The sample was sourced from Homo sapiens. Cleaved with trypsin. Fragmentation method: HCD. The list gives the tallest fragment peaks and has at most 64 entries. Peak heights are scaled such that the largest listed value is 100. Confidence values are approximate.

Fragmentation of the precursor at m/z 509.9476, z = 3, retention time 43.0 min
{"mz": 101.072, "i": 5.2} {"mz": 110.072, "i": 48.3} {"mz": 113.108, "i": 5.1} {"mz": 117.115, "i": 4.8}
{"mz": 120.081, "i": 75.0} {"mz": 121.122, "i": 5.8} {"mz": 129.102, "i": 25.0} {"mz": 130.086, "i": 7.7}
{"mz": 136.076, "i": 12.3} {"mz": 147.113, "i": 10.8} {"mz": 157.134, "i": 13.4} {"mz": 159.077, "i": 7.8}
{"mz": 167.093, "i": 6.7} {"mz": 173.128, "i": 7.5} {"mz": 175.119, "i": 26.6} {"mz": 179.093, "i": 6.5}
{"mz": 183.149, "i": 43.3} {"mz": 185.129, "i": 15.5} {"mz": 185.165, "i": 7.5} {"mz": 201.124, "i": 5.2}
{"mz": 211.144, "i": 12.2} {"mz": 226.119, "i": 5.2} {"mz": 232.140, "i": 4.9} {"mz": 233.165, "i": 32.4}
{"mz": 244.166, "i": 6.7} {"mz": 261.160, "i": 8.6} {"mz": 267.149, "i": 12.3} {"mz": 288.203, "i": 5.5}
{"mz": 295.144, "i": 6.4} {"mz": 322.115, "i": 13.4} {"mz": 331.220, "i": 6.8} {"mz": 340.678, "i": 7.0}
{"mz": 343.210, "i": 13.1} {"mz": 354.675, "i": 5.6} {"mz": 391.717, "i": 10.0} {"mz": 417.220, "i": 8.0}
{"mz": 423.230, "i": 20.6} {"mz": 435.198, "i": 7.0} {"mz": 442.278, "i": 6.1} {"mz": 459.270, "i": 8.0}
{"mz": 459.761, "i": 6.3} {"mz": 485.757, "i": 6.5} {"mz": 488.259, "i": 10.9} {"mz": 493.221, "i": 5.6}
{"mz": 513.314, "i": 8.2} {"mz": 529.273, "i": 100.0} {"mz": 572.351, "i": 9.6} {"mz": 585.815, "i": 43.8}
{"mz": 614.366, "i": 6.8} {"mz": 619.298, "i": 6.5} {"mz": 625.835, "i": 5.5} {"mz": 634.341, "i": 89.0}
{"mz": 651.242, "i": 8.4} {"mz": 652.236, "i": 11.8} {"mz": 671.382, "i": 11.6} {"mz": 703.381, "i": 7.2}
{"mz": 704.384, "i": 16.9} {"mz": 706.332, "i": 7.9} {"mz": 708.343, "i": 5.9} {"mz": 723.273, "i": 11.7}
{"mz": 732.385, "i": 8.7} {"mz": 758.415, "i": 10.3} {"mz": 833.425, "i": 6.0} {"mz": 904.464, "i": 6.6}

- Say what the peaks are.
  175.119: y1 +R, 331.220: y2 +R, 391.717: y6++, 485.757: y8++ +ST, 529.273: y9++ +S, 585.815: y10++ +I, 634.341: y11++ +P, 423.230: y11+++, 261.160: b2 +FL, 233.165: a2, 173.128: int(IS-CO), 183.149: int(LP-CO), 201.124: int(IS), 211.144: int(LP), 226.119: int(PQ), 101.072: imm Q, 120.081: imm F

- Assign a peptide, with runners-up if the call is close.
  1) FLPISSTPQPERR, probability 0.99